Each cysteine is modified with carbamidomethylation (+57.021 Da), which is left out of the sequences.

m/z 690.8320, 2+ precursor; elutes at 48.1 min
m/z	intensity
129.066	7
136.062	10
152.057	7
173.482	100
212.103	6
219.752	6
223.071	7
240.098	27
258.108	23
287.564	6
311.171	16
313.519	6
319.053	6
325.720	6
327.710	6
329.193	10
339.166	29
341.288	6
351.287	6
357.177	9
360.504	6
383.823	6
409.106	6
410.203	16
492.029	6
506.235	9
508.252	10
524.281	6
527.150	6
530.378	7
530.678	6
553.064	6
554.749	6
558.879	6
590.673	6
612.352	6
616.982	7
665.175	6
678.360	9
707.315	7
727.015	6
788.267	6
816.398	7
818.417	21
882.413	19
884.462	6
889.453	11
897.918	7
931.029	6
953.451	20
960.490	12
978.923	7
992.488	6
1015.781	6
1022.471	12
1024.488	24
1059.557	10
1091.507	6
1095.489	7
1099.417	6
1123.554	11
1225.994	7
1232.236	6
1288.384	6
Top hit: EQVAAGM(ox)GIYGP(ox)R - uncertain, 50%
Annotated peaks: b3-H2O at 339.166, b2-H2O at 240.098, y10 at 1024.488, b2 at 258.108, y8-CH4SO at 818.417, y9 at 953.451, y8 at 882.413, b4-H2O at 410.203, y10-CH4SO at 960.490, y9-CH4SO at 889.453, y11 at 1123.554, y4 at 508.252, y11-CH4SO at 1059.557, y6 at 678.360, b3 at 357.177

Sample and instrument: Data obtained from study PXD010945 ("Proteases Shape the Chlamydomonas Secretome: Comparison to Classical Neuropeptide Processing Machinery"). The sample analysed here came from Chlamydomonas reinhardtii. Enzyme used for proteolysis: trypsin. Fragmentation was carried out by HCD, with Orbitrap Fusion as the instrument.